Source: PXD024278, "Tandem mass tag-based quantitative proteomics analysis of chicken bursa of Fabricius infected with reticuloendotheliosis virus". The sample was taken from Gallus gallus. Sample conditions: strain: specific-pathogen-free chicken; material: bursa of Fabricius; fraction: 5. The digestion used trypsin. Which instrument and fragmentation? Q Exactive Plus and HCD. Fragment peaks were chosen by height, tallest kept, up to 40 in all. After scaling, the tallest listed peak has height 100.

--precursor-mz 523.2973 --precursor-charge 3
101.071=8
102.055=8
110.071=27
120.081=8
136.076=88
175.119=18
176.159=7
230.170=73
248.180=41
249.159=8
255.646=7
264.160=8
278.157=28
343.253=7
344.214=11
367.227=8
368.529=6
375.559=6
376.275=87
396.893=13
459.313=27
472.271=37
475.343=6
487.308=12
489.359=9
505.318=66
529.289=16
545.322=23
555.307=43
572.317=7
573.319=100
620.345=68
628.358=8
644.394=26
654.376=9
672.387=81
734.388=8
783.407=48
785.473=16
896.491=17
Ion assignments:
  573.319 b4
  136.076 immonium Y
  376.275 y1
  672.387 b5
  230.170 whole tag
  620.345 y3
  505.318 y2
  783.407 y4
  555.307 b4-18
  472.271 b3
  644.394 a5
  545.322 a4
  896.491 y5
  785.473 b6
  487.308 y2-18
  344.214 b2
  654.376 b5-18
  102.055 immonium E
  101.071 immonium Q
Possible sequences:
- [TMT6plex]-GGQTVIYDEK[TMT6plex], confident
Modifications: a TMT 6/10/11-plex tag on the N-terminus and a TMT 6/10/11-plex tag on K10 | Formula: C64[13C]8H116N14[15N]2O22 | Calculated mass: 1566.8659 Da | Intensity explained: 75% | Bonds covered: 8 of 9 | Precursor neutral mass: 1566.870 Da